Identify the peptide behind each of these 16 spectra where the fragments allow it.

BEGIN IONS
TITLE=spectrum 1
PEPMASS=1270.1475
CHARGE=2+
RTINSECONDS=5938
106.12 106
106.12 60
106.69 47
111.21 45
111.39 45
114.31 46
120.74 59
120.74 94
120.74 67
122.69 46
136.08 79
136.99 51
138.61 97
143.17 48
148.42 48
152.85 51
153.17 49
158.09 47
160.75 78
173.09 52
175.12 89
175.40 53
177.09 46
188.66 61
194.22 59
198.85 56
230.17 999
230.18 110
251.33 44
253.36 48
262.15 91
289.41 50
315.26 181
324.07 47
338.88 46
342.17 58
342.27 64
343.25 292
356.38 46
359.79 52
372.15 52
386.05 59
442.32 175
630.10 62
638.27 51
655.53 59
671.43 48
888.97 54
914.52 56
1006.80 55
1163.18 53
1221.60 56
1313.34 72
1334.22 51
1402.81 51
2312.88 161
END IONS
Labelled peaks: nothing assigned
Candidate peptides: no peptide assigned

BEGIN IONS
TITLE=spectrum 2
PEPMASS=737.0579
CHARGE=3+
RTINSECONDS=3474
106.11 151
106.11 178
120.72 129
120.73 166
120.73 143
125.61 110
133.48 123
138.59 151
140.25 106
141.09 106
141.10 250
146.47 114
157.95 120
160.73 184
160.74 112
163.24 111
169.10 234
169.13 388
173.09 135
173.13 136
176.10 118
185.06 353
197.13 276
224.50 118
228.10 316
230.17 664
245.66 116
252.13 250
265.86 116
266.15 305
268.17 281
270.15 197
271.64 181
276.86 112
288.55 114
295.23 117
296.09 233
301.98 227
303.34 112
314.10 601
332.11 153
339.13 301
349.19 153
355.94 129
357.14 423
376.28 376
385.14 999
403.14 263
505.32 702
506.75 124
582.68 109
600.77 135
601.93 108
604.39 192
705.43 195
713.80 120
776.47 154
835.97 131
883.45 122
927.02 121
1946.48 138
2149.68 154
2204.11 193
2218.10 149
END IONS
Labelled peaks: nothing assigned
Candidate peptides: not identified

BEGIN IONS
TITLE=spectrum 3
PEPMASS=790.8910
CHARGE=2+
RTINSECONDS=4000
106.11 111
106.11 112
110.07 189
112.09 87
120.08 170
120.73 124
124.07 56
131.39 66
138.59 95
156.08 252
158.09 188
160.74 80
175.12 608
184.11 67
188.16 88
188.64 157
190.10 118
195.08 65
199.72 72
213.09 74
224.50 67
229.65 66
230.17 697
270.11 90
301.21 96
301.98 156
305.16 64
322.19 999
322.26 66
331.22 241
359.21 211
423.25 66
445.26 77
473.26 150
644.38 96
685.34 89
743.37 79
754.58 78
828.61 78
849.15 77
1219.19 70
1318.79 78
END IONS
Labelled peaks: y_1 +R = 175.12; y_2 +F = 322.19; b_1 +[+229.1629]-E = 359.21; b_2 +N = 473.26; b_4 +PD = 685.34; y_1-NH3 = 158.09; y_2-NH3 = 305.16; a_1 = 331.22; a_2 = 445.26; internal-PD = 213.09; internal-PDG = 270.11; immonium R-NH3 = 112.09; immonium F = 120.08; tag ion = 230.17
Candidate peptides: {"[+229.1629]-ENPDGSTTIDFR": "80%"}

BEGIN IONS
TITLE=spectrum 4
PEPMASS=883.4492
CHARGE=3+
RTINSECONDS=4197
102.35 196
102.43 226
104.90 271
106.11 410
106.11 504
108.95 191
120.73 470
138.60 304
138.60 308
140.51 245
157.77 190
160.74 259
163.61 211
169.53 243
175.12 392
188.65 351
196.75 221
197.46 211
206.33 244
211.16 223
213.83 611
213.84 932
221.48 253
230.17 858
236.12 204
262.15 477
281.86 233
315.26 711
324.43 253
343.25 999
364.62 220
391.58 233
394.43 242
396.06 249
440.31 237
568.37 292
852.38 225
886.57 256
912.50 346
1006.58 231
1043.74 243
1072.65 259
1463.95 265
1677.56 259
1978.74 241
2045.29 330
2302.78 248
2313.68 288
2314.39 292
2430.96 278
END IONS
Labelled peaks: y_1 +R = 175.12; y_2 +S = 262.15; b_1 +[+229.1629]-I = 343.25; b_2 +P = 440.31; b_3 +Q = 568.37; b_6 +QES = 912.50; a_1 = 315.26; tag ion = 230.17
Candidate peptides: {"[+229.1629]-IPQQESVGLNNLTSTSSQGSESR": "80%"}

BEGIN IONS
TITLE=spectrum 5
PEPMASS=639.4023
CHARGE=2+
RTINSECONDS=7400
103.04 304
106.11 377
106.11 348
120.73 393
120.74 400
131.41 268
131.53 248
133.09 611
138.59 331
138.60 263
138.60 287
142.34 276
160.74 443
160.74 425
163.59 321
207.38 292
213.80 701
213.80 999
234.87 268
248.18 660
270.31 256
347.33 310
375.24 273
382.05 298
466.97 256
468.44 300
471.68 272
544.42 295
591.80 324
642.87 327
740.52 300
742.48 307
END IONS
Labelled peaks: nothing assigned
Candidate peptides: none found

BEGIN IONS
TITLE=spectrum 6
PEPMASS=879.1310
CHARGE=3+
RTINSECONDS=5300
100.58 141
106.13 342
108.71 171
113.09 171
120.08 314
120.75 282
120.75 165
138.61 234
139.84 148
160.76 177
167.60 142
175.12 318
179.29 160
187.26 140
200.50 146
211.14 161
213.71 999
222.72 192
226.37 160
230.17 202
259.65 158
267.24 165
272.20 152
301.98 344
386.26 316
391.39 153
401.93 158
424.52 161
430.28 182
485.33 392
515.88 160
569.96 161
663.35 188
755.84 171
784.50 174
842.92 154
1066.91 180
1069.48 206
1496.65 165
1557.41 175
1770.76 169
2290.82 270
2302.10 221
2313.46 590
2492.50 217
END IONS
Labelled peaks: nothing assigned
Candidate peptides: not identified

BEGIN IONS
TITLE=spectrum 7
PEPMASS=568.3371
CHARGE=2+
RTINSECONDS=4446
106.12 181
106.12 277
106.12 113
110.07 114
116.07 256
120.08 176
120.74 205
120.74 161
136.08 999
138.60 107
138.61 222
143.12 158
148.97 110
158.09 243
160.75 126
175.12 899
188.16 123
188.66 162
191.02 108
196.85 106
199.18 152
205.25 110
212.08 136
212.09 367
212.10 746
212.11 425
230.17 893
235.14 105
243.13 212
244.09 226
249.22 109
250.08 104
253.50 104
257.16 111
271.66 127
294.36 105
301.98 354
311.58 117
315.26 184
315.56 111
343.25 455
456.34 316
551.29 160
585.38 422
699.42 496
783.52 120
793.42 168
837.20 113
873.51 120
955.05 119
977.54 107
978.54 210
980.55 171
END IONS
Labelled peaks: y_1 +R = 175.12; y_4 +NYV = 551.29; y_6 +IE = 793.42; b_1 +[+229.1629]-L = 343.25; b_2 +I = 456.34; b_3 +E = 585.38; b_4 +N = 699.42; y_1-NH3 = 158.09; y_2-NH3 = 257.16; a_1 = 315.26; immonium Y = 136.08; tag ion = 230.17
Candidate peptides: {"[+229.1629]-LIENYVR": "50%"}

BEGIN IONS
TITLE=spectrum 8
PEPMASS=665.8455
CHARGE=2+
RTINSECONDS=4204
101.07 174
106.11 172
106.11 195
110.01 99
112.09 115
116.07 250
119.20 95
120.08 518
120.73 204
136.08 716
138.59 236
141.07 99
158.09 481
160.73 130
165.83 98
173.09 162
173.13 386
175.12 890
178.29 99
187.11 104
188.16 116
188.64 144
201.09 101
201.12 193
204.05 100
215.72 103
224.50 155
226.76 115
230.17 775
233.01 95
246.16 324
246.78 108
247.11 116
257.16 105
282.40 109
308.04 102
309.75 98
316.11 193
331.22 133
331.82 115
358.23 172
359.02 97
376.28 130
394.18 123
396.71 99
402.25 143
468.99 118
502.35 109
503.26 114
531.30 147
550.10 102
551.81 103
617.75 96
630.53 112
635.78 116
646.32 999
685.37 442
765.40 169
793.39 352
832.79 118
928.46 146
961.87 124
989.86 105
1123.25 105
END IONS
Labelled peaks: y_1 +R = 175.12; y_5 = 685.37; b_1 +[+229.1629]-T = 331.22; b_2 +A = 402.25; b_3 +E = 531.30; b_4 +D = 646.32; b_5 +F = 793.39; y_1-NH3 = 158.09; y_2-NH3 = 257.16; a_5 = 765.40; internal-AED = 316.11; immonium R-NH3 = 112.09; immonium F = 120.08; immonium Y = 136.08; tag ion = 230.17
Candidate peptides: {"[+229.1629]-TAEDFYTVR": "80%"}

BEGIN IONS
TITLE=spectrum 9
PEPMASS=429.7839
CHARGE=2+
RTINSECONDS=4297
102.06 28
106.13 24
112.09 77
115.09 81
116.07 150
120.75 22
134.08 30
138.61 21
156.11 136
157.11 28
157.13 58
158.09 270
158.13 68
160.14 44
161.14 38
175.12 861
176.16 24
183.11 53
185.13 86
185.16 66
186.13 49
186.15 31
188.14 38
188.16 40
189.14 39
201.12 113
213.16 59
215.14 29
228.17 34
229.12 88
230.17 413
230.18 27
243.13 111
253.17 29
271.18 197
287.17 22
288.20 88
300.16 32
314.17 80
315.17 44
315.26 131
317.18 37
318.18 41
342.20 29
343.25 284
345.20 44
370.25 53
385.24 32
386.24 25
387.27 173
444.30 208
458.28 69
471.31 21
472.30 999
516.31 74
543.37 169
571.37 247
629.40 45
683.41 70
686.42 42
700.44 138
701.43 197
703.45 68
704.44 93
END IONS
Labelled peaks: nothing assigned
Candidate peptides: none found

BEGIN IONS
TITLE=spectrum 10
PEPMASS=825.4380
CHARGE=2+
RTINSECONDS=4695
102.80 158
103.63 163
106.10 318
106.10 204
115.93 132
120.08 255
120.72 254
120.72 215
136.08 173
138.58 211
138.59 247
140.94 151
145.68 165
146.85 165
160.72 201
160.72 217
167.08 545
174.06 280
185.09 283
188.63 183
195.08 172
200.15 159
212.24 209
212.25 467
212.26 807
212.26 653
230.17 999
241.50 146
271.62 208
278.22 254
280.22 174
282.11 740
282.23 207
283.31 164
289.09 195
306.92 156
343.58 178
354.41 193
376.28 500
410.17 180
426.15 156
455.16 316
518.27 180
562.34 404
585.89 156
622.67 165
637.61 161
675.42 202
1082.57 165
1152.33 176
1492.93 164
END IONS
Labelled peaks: y_1 +K[+229.1629] = 376.28; y_3 +GE = 562.34; y_4 +I = 675.42; b_1 +[+42.0106]-M = 174.06; b_2 +D = 289.09; b_4-H2O = 455.16; immonium F = 120.08; tag ion = 230.17
Candidate peptides: {"[+42.0106]-MDPSIIEFIGEK[+229.1629]": "60%"}

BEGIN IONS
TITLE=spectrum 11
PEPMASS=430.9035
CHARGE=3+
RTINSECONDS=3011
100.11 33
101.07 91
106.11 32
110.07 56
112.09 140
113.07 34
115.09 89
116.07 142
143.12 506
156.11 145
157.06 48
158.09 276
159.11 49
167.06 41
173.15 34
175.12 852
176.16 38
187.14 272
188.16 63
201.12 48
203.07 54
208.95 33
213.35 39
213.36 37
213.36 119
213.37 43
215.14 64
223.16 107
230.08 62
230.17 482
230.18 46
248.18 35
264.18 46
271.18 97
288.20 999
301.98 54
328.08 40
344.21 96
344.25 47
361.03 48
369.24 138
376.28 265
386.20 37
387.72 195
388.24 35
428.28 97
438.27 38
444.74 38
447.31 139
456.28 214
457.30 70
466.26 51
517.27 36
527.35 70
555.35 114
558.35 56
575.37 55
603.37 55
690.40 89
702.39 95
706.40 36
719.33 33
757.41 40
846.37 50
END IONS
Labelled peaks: y_1 +R = 175.12; y_2 +I = 288.20; y_4 +ND = 517.27; y_6 +SD = 719.33; b_5++ = 387.72; b_6++ +N = 444.74; y_1-NH3 = 158.09; y_2-NH3 = 271.18; y_3-NH3 = 386.20; b_2-NH3 = 456.28; b_3-NH3 = 555.35; b_5-NH3 = 757.41; immonium R-NH3 = 112.09; tag ion = 230.17
Candidate peptides: {"[+229.1629]-RSVSDNDIR": "80%"}

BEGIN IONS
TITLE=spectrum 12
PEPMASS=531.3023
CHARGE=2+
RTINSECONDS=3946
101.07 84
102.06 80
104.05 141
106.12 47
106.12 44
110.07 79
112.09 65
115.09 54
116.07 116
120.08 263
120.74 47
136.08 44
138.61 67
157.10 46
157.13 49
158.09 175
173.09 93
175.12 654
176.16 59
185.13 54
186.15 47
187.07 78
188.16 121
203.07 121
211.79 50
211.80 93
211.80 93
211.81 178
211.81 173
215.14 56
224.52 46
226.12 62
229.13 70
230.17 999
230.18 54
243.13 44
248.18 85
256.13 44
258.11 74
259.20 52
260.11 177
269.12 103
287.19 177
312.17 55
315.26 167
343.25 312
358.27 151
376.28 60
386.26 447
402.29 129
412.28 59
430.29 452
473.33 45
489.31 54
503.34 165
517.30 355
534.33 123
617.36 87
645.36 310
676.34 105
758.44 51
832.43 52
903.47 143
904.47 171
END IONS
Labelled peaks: y_1 +R = 175.12; y_5 = 676.34; b_1 +[+229.1629]-G = 287.19; b_2 +V = 386.26; b_3 +M = 517.30; b_4 +Q = 645.36; b_5 +L = 758.44; y_1-NH3 = 158.09; a_1 = 259.20; a_2 = 358.27; a_3 = 489.31; a_4 = 617.36; immonium Q = 101.07; immonium E = 102.06; immonium M = 104.05; immonium R-NH3 = 112.09; tag ion = 230.17
Candidate peptides: {"[+229.1629]-GVMQLER": "75%"}

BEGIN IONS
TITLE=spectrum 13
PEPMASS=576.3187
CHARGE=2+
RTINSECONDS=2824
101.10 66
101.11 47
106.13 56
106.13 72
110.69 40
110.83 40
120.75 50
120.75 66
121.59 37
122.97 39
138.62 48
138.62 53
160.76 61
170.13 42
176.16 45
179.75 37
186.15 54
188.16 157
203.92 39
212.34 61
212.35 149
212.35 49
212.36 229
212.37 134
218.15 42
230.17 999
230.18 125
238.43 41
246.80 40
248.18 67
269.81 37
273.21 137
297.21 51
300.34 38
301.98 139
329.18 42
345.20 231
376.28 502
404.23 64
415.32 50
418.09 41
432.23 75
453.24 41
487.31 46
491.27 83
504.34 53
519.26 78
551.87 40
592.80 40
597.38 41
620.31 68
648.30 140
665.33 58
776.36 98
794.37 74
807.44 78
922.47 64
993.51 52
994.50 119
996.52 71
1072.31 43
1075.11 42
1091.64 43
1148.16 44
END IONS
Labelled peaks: nothing assigned
Candidate peptides: unassigned

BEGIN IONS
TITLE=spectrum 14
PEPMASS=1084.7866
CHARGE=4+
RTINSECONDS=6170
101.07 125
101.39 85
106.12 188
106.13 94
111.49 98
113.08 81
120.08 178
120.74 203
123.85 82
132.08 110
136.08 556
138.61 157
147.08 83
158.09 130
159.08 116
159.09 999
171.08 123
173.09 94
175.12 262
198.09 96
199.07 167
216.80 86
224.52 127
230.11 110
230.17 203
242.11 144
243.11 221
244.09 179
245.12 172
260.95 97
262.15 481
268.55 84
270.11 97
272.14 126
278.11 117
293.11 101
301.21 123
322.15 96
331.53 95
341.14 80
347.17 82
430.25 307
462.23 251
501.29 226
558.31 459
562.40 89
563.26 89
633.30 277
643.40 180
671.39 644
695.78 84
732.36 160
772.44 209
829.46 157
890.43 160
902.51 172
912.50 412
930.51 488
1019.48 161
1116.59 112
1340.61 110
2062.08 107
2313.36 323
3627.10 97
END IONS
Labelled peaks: nothing assigned
Candidate peptides: none found

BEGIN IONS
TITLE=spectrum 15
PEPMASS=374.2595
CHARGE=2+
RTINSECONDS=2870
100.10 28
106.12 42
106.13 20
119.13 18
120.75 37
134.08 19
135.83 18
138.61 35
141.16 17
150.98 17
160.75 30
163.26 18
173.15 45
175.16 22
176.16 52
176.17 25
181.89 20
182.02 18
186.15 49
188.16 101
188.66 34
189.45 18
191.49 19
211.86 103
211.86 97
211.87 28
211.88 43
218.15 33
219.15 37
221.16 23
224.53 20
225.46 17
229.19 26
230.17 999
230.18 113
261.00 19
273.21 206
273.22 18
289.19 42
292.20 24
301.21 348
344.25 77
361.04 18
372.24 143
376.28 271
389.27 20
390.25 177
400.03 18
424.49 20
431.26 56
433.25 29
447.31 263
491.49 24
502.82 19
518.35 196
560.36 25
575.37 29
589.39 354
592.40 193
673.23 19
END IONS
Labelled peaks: nothing assigned
Candidate peptides: unknown

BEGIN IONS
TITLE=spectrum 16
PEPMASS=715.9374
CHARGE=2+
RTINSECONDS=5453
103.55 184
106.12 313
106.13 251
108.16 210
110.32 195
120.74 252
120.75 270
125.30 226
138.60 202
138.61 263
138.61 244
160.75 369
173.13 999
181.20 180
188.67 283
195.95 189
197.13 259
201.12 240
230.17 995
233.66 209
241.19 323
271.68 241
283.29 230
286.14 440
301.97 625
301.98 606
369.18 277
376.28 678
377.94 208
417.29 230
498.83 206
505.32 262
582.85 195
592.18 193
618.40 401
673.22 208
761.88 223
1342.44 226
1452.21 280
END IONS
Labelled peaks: nothing assigned
Candidate peptides: unknown

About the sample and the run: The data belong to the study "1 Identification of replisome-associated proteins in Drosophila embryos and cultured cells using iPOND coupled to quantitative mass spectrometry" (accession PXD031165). The sample comes from Drosophila melanogaster. Experimental condition: material: whole embryos; time: 3-5 h after egg laying (post-MZT); extract: iPOND streptavidin pull-down of EdU-labelled nascent chromatin; multiplexed conditions: EdU pulse and thymidine chase replicates. Digestion was done with trypsin. Frag. method: HCD.